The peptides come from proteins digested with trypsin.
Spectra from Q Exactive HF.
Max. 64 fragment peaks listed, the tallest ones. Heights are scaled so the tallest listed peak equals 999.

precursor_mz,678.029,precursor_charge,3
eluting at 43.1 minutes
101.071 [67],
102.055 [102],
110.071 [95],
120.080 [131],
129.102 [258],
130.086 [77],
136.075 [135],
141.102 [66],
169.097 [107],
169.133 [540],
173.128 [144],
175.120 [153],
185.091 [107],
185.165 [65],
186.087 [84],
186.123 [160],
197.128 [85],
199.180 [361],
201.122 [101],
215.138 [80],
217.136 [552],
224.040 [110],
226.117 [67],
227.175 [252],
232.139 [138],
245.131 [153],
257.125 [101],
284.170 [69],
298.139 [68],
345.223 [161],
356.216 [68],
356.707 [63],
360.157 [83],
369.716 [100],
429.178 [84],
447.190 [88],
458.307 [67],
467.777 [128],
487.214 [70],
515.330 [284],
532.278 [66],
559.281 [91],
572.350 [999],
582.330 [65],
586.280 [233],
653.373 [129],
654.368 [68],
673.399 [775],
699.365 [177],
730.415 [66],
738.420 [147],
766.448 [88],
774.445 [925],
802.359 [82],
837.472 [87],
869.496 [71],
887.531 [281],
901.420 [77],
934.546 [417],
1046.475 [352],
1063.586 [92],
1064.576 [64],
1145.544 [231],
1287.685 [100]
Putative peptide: LMDSIGKGDEVLTTGGLIGR
P(correct): 0.50
Also possible: LMDSIGKGDEVLTTGGLLGR [0.50]
Matched peaks (best match):
  175.120 y1 +R
  232.139 y2 +G
  345.223 y3 +I
  458.307 y4 +L
  515.330 y5 +G
  572.350 y6 +G
  673.399 y7 +T
  774.445 y8 +T
  887.531 y9 +L
  1287.685 y13
  245.131 b2 +LM
  360.157 b3 +D
  447.190 b4 +S
  1046.475 b10
  1145.544 b11 +V
  429.178 b4-H2O
  217.136 a2
  173.128 int SI-CO
  186.123 int GK
  197.128 int LT-H2O
  199.180 int LI-CO
  201.122 int SI
  215.138 int LT
  227.175 int LI
  102.055 E immonium